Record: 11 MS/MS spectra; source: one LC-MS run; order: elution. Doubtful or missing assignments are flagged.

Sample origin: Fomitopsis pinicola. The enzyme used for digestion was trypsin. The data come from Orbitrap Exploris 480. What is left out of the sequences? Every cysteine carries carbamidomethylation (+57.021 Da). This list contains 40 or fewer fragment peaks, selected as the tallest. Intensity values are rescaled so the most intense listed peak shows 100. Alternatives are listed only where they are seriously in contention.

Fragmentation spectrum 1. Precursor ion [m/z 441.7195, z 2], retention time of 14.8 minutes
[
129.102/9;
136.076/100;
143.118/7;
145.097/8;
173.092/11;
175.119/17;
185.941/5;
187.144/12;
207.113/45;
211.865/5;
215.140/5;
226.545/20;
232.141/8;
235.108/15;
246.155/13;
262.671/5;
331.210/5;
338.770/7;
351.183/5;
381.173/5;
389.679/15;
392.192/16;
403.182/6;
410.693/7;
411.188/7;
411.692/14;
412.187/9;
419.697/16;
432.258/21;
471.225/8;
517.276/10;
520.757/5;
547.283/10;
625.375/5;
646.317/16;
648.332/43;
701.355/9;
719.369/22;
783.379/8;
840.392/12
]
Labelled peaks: Imm-Y (136.076) | internal-AT-CO (145.097) | internal-AT (173.092) | y1 (175.119) | a2 (207.113) | y2 (232.141) | b2 (235.108) | y3 (331.210) | y7-H2O++ (351.183) | y4 (432.258) | y5 (547.283) | y6 (648.332) | y7-H2O (701.355) | y7 (719.369)
Hits:
1. YATDTVGR | 0.95
Explained intensity: 56%
Protein: aspartyl aminopeptidase (FOMPIDRAFT_1159750, S8EDY9)
Looks chimeric with: ITAVTGHEAAEAR (3+, m/z 442.57): b2 (215.140) | y2 (246.155) | y5 (517.276) | y6 (646.317) | y7 (783.379) | y8 (840.392)

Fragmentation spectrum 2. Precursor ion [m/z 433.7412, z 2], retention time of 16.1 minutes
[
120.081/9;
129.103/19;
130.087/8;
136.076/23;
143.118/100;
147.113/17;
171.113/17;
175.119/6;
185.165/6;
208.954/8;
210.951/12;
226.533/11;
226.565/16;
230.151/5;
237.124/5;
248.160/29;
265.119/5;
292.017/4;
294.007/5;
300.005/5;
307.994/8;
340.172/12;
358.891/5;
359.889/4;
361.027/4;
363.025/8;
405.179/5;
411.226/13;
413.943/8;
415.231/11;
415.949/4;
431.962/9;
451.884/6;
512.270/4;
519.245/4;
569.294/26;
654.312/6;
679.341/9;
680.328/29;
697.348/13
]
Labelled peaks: no assignments
Hits: unidentified

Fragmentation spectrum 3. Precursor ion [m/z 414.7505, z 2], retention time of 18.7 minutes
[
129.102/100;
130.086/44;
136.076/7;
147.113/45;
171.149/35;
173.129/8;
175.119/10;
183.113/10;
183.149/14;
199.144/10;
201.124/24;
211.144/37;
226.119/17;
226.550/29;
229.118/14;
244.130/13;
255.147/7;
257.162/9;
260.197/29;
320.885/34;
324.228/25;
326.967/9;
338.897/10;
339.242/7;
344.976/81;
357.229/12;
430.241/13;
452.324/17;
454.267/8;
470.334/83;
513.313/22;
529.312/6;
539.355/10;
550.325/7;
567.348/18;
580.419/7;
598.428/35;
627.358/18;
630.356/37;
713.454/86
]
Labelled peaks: a2 (171.149) | y1 (175.119) | b2 (199.144) | y2-NH3 (255.147) | y4 (430.241) | y5 (529.312) | y6 (630.356)
Hits:
1. VVTVASPR | 0.75

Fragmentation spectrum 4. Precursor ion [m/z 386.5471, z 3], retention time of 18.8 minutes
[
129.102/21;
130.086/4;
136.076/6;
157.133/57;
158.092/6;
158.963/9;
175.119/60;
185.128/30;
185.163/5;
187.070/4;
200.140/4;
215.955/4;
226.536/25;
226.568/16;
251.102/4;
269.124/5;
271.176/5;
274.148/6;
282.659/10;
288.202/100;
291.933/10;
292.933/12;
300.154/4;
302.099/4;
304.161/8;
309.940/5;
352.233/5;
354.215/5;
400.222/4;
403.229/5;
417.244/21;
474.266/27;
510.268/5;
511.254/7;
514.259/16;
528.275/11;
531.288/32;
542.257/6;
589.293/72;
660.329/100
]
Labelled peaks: y1-NH3 (158.092) | y1 (175.119) | y2 (304.161) | b4 (400.222) | y3 (417.244) | b5-H2O (510.268) | b5-NH3 (511.254) | y4-NH3 (514.259) | b5 (528.275) | y4 (531.288)
Hits:
1. KVGDQVNLER | 0.99
Explained intensity: 23%
Protein: Riboflavin synthase (FOMPIDRAFT_1025294, S8FDY5)

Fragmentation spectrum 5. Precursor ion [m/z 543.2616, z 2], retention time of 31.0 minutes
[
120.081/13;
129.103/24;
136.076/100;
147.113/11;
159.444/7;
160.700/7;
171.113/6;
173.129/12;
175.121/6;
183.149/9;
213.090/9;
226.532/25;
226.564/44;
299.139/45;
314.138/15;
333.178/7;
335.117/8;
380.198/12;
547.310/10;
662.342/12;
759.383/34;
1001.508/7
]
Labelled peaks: y1-H2O (129.103) | Imm-Y (136.076) | y1 (147.113) | a2 (299.139) | y3 (333.178) | y7++ (380.198) | y5 (547.310) | y6 (662.342) | y7 (759.383)
Hits:
1. YYPDTIADK | 0.95
Explained intensity: 60%
Protein: Carboxylic ester hydrolase (FOMPIDRAFT_1131047, S8DU50)

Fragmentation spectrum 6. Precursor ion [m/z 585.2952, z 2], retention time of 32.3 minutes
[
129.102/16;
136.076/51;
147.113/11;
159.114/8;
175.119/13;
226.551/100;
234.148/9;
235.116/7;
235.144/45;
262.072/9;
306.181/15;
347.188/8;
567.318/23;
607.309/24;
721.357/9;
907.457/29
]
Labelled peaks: y1-H2O (129.102) | Imm-Y (136.076) | y1 (147.113) | a2 (235.144) | y3 (347.188) | y5 (607.309) | y6 (721.357) | y8 (907.457)
Hits:
1. VYSVNPYAEK | 0.95
Explained intensity: 51%

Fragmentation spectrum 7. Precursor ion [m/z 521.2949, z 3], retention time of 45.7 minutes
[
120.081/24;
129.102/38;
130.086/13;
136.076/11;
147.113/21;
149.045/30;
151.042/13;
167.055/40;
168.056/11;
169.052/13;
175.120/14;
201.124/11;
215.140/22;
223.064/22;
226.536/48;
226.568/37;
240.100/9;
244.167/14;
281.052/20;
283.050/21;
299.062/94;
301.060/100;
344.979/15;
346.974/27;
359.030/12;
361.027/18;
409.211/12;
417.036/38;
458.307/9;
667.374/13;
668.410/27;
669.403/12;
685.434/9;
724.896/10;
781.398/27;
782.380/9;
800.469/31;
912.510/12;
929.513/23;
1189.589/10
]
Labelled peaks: y1-H2O (129.102) | y1-NH3 (130.086) | y1 (147.113) | a2 (201.124) | y14++ (724.896) | b8 (781.398)
Hits:
1. IDGRPGANLPPVDLK | 0.90
Explained intensity: 13%
Protein: Pyruvate carboxylase (FOMPIDRAFT_1023509, S8FHS0)
Looks chimeric with: IEDNLAIVR (2+, m/z 521.80): y1 (175.120) | y4 (458.307) | y6 (685.434) | y7 (800.469) | y8 (929.513)

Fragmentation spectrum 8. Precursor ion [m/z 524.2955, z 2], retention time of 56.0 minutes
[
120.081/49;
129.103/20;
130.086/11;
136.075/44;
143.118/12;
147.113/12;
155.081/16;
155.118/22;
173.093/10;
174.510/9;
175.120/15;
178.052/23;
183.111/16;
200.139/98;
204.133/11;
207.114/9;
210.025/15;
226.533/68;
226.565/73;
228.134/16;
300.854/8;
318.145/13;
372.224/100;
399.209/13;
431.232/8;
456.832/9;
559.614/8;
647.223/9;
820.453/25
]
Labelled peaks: Imm-F (120.081) | y1-H2O (129.103) | y1-NH3 (130.086) | y1 (147.113) | a2 (200.139) | y2 (204.133) | b2 (228.134) | y4 (372.224) | y8 (820.453)
Hits:
1. NISFTIPAGK | 0.80

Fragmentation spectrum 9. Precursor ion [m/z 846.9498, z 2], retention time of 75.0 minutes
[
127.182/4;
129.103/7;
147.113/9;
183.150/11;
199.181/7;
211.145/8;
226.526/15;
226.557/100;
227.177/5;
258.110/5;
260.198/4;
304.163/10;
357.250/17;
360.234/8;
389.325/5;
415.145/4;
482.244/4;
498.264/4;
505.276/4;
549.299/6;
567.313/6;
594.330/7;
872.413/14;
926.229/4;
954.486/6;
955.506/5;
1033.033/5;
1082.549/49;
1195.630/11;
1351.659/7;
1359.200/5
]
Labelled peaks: y2 (304.163) | b5 (498.264) | b6-NH3 (594.330) | y8 (872.413) | y10 (1082.549) | y11 (1195.630)
Hits:
1. GNVNLLPIPEGVADER | 0.90
Explained intensity: 27%
Protein: GroES-like protein (FOMPIDRAFT_1115061, S8EKR1)

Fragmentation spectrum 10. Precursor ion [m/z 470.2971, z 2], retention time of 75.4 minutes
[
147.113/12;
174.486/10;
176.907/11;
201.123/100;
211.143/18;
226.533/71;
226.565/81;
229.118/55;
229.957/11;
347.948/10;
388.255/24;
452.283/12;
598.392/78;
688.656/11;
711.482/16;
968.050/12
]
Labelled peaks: y1 (147.113) | a2 (201.123) | internal-IP (211.143) | b2 (229.118) | y3 (388.255) | y5 (598.392) | y6 (711.482)
Hits:
1. DLIPLLQK | 0.85
Explained intensity: 57%

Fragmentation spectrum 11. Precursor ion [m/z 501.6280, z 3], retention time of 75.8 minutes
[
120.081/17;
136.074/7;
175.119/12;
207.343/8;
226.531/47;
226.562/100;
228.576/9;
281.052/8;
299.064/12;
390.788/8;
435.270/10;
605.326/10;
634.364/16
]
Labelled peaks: Imm-F (120.081) | y1 (175.119) | y3 (435.270) | y5 (634.364)
Hits:
1. SIKGEQLIAQLFR | 0.80